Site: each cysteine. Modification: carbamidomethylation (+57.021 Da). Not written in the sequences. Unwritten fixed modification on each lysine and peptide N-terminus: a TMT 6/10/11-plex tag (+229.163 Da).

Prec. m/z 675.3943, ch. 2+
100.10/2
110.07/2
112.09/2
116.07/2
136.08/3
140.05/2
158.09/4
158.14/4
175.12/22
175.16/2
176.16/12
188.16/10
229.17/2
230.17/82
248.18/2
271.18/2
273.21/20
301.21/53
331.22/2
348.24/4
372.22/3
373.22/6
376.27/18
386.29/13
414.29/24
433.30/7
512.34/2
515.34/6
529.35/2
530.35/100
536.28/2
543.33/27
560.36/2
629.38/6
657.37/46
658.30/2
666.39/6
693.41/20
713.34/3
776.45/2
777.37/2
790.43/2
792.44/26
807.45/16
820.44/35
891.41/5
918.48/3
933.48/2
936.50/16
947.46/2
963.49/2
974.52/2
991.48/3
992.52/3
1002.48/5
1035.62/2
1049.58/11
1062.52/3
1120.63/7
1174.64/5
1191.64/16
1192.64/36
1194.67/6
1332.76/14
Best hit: AIENYPGK (very high)
Calculated mass: 1348.7756 Da
Intensity explained: 72%
Protein's organism: Nematostella vectensis
Stretches of unproven order: none
Fragment matches: 376.27: y1, 433.30: y2, 530.35: y3, 693.41: y4, 807.45: y5, 936.50: y6, 1049.58: y7, 301.21: b1, 414.29: b2, 543.33: b3, 657.37: b4, 820.44: b5, 974.52: b7, 512.34: y3-H2O, 790.43: y5-NH3, 918.48: y6-H2O, 273.21: a1, 386.29: a2, 515.34: a3, 629.38: a4, 792.44: a5, 666.39: p-H2O^2, 136.08: immonium Y, 230.17: cleaved tag

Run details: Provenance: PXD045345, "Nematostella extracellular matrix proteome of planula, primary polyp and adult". Sample species: Nematostella vectensis. Sample conditions: material: decellularized mesoglea (extracellular matrix). The sample was digested using trypsin. Measurements were performed with Q Exactive as the instrument.